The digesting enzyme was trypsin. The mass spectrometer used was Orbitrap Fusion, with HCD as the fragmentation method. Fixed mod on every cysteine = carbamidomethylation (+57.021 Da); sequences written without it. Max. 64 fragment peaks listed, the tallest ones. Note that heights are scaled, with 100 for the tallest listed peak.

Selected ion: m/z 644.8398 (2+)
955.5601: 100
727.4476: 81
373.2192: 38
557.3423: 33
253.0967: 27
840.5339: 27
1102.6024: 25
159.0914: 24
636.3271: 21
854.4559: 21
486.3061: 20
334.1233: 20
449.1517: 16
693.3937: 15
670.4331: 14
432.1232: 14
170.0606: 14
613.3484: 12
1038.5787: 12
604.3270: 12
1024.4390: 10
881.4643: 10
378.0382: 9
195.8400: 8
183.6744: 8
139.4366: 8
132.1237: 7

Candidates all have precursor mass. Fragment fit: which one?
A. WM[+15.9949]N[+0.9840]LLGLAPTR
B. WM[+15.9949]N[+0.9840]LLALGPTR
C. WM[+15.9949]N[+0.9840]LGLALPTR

Choice C (WM[+15.9949]N[+0.9840]LGLALPTR).

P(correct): 0.99
Peak assignments: 159.0914 is imm. W, 334.1233 is b2, 373.2192 is y3, 432.1232 is b3-NH3, 449.1517 is b3, 486.3061 is y4, 557.3423 is y5, 636.3271 is precursor-NH3(2+), 670.4331 is y6, 727.4476 is y7, 840.5339 is y8, 955.5601 is y9, 1102.6024 is y10